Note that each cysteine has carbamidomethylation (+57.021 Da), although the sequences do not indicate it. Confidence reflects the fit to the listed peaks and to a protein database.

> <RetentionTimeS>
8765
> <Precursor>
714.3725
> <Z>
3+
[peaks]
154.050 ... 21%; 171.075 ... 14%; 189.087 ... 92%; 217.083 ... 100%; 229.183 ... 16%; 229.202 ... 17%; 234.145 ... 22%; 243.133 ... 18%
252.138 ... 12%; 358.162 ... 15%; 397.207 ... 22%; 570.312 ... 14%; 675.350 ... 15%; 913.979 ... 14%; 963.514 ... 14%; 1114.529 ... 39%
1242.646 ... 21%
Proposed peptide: SEVDLELIKAEFQELYSK
Probability correct: 0.90
Modified residues: none | Monoisotopic mass: 2140.0940 Da | Intensity explained: 71% | Protein's organism: Caenorhabditis elegans
Annotation: a2 (189.087); b2 (217.083); y2 (234.145); int(LE) (243.133); int(DLE) (358.162); y3 (397.207); y9 (1114.529); y10 (1242.646)

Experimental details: The biological material was derived from Caenorhabditis elegans. Conditions of this sample: material: whole animals, neuronal proteins labelled by TurboID; genotype: pkc-1(nj3) loss of function; pan-neuronal TurboID; time: young adult; extract: streptavidin-enriched proteins, total peptides. Digestion: trypsin. The peptide ions were fragmented by HCD; the mass spectrometer was Q Exactive HF.